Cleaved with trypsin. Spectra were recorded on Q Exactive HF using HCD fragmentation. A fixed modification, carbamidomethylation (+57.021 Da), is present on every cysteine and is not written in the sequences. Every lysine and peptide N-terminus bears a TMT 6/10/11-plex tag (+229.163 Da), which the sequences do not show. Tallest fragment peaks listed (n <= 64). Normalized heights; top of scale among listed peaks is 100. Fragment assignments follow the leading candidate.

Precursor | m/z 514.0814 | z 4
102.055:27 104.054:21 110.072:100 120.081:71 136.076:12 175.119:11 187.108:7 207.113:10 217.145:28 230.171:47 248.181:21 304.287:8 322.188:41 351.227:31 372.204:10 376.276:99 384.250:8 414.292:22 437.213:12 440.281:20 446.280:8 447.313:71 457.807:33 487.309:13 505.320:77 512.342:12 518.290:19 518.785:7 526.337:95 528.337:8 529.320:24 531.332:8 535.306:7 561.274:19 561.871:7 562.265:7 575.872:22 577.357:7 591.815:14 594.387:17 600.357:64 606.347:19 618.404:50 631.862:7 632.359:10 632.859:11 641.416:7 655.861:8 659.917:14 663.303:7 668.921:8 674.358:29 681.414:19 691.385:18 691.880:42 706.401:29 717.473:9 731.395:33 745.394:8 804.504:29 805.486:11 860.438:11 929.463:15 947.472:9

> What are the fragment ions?
376.276 = y1 +K; 505.320 = y2 +E; 618.404 = y3 +L; 717.473 = y4 +V; 804.504 = y5 +S; 457.807 = b4++; 526.337 = b5++ +H; 351.227 = b5+++; 575.872 = b6++ +V; 384.250 = b6+++; 668.921 = b8++ +VS; 446.280 = b8+++; 487.309 = y2-H2O; 659.917 = b8-H2O++; 102.055 = imm. E; 110.072 = imm. H; 230.171 = whole tag

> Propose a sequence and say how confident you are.
VKVEHVVSVLEK
Estimated probability: 0.99
Next best: none in contention
Probably mixed in: EAVAMESFAK (3+), giving 447.313 = y2; 529.320 = b3; 600.357 = b4; 681.414 = y4; 731.395 = b5; 860.438 = b6; 947.472 = b7